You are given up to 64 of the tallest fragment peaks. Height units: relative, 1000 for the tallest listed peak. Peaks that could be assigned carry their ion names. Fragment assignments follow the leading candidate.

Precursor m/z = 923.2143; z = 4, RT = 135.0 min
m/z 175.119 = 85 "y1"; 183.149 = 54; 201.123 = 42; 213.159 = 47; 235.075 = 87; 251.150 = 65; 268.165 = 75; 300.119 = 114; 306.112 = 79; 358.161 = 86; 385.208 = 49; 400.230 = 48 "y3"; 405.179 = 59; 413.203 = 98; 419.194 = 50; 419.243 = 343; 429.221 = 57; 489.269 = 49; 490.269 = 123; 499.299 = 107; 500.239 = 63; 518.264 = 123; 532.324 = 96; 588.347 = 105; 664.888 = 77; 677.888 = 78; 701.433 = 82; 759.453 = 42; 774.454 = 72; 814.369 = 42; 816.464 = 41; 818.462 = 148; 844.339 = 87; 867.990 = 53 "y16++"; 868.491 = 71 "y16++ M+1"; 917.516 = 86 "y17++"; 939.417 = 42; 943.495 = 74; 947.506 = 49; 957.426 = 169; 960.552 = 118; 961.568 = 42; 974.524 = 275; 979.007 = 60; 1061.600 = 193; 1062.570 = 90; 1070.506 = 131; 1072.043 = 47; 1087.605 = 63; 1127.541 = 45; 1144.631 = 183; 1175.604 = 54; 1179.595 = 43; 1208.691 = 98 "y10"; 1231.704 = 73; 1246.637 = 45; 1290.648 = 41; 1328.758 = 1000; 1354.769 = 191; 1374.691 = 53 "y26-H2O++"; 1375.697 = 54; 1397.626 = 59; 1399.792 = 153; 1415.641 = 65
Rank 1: ATFAGLYSLDMGEEGDQAVAEALAAPSHFVLKPQR, probability 60% or none of these, probability 40%

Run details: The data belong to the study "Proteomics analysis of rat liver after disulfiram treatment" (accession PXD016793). Organism(s): Rattus norvegicus. Experimental condition: strain: Sprague-Dawley; material: liver; treatment: disulfiram; dose: 100 mg/kg body weight; medium: standard diet; time: 12 weeks. Digested with trypsin. MS2 spectra: HCD, acquired on Q Exactive.